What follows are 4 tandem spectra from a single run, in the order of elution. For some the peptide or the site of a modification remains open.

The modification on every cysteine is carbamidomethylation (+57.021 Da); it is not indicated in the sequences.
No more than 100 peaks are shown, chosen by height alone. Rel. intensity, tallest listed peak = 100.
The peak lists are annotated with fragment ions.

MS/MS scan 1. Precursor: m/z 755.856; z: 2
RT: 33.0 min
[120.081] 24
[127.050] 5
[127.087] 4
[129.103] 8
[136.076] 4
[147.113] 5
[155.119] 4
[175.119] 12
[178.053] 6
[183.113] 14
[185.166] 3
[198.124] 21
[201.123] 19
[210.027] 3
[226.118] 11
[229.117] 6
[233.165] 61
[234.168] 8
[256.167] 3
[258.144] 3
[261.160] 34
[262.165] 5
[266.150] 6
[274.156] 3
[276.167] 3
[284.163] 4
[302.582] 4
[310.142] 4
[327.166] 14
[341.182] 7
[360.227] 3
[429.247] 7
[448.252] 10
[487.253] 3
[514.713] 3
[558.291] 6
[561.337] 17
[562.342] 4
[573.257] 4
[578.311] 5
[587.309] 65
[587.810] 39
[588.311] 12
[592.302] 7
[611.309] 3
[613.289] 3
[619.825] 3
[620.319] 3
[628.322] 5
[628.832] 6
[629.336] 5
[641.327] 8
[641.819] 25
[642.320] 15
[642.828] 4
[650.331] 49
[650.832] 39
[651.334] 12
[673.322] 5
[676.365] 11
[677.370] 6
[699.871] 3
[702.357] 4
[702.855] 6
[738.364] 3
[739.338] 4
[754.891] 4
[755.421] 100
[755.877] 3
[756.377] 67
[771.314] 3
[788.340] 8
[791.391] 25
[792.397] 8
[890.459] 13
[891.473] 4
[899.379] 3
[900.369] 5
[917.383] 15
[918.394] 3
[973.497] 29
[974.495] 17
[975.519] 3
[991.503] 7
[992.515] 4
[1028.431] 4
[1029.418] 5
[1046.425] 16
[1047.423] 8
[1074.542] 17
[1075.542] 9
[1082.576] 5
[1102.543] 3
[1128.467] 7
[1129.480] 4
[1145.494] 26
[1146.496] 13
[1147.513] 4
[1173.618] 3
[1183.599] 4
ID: no reliable match
Observed mass: 1509.697 Da

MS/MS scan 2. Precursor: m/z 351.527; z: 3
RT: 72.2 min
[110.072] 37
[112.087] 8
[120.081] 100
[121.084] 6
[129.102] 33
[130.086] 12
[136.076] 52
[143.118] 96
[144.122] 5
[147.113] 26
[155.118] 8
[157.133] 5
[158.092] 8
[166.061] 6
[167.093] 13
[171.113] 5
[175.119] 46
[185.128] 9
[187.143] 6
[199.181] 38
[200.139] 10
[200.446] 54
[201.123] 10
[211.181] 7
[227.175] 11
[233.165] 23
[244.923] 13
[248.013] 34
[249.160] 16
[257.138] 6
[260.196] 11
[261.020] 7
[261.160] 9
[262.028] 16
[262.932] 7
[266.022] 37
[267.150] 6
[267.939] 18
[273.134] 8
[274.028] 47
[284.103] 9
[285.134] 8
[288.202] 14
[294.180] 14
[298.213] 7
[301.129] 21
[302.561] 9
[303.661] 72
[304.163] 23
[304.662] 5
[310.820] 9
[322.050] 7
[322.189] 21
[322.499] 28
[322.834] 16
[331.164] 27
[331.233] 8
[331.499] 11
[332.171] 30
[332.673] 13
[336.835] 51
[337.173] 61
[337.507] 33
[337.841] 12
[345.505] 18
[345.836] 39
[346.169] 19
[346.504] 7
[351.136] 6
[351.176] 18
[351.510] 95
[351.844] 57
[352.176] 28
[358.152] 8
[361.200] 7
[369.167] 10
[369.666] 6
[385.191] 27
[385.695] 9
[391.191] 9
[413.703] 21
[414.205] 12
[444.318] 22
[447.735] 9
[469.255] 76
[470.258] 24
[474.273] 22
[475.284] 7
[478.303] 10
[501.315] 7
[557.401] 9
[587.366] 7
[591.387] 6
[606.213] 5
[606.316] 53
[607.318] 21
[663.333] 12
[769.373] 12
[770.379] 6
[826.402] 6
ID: unidentified
Observed mass: 1051.559 Da

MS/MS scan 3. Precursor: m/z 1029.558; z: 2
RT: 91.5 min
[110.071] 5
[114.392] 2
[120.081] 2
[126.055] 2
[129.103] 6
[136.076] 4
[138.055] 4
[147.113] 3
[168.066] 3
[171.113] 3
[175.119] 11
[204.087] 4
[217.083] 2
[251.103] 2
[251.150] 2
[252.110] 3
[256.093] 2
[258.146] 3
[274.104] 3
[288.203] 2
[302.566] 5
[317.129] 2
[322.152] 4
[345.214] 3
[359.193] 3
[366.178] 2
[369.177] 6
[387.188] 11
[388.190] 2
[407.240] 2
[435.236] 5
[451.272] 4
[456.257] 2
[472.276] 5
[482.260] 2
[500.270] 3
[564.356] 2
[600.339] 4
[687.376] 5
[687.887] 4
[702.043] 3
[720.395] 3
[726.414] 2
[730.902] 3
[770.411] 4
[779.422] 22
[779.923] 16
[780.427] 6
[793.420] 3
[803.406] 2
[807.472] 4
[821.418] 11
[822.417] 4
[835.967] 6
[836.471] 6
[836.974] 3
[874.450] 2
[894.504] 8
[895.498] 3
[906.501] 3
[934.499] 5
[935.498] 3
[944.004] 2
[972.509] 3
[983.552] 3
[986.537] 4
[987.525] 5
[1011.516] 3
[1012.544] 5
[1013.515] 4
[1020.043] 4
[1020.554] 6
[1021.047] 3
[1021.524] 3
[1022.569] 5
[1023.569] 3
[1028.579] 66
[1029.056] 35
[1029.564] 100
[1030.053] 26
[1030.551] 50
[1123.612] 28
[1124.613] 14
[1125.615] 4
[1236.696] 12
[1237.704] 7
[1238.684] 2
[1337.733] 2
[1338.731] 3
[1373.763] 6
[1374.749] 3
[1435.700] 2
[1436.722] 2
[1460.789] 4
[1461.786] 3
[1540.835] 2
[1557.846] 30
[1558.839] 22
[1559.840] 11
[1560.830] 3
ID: not identified
Observed mass: 2057.101 Da

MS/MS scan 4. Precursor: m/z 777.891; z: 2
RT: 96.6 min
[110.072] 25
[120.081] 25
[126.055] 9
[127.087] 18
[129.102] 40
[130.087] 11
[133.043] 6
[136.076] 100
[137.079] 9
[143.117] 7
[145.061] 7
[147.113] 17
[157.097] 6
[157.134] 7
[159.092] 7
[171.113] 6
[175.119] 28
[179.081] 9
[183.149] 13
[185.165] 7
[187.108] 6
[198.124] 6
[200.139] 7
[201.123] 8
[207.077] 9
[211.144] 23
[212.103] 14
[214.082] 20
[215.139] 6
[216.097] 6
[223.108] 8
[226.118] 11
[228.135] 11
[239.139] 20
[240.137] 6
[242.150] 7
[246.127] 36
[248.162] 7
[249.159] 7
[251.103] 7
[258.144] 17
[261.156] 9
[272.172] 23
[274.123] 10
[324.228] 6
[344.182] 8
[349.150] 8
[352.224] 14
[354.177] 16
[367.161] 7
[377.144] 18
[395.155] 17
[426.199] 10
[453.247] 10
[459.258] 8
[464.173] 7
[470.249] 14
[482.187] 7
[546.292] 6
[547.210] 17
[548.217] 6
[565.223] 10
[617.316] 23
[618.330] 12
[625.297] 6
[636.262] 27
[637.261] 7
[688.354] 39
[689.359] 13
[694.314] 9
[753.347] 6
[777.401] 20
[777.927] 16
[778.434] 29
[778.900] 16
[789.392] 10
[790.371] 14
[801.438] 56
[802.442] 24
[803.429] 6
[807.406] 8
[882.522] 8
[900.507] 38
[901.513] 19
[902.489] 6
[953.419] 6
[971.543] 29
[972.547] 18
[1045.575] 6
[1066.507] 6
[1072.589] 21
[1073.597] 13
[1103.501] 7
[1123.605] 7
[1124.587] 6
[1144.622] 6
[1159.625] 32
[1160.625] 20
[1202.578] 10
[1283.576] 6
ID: unknown
Observed mass: 1553.767 Da

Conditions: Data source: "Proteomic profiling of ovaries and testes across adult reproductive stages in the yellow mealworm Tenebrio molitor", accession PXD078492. The sample under study is from Tenebrio molitor. The sample: material: ovary; time: 1 days post-eclosion. Digested with trypsin. The spectra come from Q Exactive HF, and fragmentation was by HCD.